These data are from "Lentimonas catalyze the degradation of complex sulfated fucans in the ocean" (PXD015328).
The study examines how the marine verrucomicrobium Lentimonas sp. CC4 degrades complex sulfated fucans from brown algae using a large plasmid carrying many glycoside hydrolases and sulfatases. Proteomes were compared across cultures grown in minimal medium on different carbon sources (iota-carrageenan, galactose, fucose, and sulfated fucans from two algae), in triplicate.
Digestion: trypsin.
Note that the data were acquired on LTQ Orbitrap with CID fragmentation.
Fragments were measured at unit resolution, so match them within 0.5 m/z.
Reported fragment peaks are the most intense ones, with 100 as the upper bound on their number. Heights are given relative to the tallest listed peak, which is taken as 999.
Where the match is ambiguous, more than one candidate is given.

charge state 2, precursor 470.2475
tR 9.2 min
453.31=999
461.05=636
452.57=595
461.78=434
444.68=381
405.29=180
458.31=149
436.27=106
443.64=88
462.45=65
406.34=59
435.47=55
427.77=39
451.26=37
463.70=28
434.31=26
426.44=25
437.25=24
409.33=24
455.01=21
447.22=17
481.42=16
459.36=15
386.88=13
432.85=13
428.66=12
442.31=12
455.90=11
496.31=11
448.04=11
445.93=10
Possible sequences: unassigned